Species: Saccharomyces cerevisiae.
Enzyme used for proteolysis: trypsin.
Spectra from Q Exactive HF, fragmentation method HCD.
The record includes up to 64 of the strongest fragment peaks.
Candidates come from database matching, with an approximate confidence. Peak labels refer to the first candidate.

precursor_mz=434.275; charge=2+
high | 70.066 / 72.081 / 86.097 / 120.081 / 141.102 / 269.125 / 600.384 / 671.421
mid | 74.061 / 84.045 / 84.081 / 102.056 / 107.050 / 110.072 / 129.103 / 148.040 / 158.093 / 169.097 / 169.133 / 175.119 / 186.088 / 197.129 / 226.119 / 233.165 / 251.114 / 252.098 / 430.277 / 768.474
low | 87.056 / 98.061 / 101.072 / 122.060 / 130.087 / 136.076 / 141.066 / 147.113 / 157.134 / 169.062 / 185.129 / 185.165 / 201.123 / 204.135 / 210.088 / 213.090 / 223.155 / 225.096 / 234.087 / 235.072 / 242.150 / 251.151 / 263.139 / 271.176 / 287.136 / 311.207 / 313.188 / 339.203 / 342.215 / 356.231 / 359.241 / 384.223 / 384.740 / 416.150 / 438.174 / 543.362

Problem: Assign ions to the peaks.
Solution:
175.119  y1 +R
359.241  y3 +AL
430.277  y4 +A
543.362  y5 +L
600.384  y6 +G
671.421  y7 +A
768.474  y8 +P
384.740  y8^2
197.129  b2 +VP
158.093  y1-NH3
271.176  y2-NH3
342.215  y3-NH3
169.133  a2
141.102  int(PA-CO)
157.134  int(LA-CO)
169.097  int(PA)
185.129  int(LA)
226.119  int(PAG)
242.150  int(AGL)
313.188  int(AGLA)
339.203  int(PAGL)
70.066  imm. P
72.081  imm. V
86.097  imm. L/I

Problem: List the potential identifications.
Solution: VPAGLAALR
Confidence: 99%

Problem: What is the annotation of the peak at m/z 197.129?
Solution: m/z 197.129 is labelled b2, which refers to the first 2 residues (VP), charge 1+.

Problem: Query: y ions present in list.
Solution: y1, y3, y4, y5, y6, y7 and y8.

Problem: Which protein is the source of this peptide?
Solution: Eukaryotic translation initiation factor 5B (FUN12, P39730), residues 166 to 174.

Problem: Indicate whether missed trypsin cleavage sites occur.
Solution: None present.